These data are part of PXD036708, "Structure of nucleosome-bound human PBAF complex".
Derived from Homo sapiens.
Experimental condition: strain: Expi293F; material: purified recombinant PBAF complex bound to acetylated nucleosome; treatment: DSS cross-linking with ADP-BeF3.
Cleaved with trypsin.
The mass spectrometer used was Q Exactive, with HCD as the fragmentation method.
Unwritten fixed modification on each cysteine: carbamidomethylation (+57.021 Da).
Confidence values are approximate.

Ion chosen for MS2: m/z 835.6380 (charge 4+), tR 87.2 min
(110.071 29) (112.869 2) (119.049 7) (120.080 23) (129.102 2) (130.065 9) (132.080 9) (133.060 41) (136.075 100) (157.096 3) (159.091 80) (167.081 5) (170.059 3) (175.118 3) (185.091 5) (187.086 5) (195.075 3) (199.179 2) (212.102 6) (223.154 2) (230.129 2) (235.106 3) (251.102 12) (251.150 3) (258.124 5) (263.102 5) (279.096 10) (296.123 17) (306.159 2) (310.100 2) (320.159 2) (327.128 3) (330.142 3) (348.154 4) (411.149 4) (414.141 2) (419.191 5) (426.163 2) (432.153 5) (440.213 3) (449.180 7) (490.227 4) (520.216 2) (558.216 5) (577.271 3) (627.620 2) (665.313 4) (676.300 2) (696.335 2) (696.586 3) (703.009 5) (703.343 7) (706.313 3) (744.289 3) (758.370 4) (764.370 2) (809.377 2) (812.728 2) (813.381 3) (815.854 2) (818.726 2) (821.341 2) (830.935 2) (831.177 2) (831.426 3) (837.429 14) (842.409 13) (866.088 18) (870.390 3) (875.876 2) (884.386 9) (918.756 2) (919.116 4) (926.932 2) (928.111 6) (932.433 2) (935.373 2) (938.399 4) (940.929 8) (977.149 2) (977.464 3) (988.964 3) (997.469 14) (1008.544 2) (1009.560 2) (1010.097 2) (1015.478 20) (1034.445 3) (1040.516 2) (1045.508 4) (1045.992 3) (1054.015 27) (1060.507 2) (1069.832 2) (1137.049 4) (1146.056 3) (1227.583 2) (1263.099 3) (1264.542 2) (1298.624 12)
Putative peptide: NPDLHEDNVTEQTHHIIIPSYAAWFDYN
Probability correct: 99%
Next best: n/a
Chemical formula: C151H211N39O48
Monoisotopic mass: 3338.5269 Da
Matched intensity: 83%
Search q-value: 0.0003
Order not shown by the fragments: N1-P2, T10-E11, Q12-H14, P19-S20
Peaks accounted for: 133.060 [y1], 296.123 [y2], 411.149 [y3], 558.216 [y4], 744.289 [y5], 212.102 [b2], 327.128 [b3], 440.213 [b4], 577.271 [b5], 706.313 [b6], 821.341 [b7], 935.373 [b8], 1034.445 [b9], 1264.542 [b11], 815.854 [b14^2], 884.386 [b15^2], 940.929 [b16^2], 627.620 [b16^3], 997.469 [b17^2], 665.313 [b17^3], 1054.015 [b18^2], 703.009 [b18^3], 1146.056 [b20^2], 764.370 [b20^3], 1227.583 [b21^2], 818.726 [b21^3], 1263.099 [b22^2], 842.409 [b22^3], 1298.624 [b23^2], 866.088 [b23^3], 928.111 [b24^3], 1015.478 [b26^3], 1069.832 [b27^3], 279.096 [y2-NH3], 195.075 [b2-NH3], 310.100 [b3-NH3], 875.876 [b15-NH3^2], 988.964 [b17-NH3^2], 1045.508 [b18-NH3^2], 1137.049 [b20-H2O^2], 157.096 [internal-PS-CO], 167.081 [internal-PS-H2O], 185.091 [internal-PS], 223.154 [internal-LH-CO], 230.129 [internal-AW-CO], 235.106 [internal-YA], 251.102 [internal-SY], 251.150 [internal-LH], 258.124 [internal-AW], 263.102 [internal-FD], 330.142 [internal-PSY-H2O], 348.154 [internal-PSY], 419.191 [internal-PSYA], 426.163 [internal-FDY], 449.180 [internal-WFD], 490.227 [internal-PSYAA], 520.216 [internal-AWFD], 110.071 [imm. H], 120.080 [imm. F], 136.075 [imm. Y], 159.091 [imm. W], 703.343 [b18^3 13C]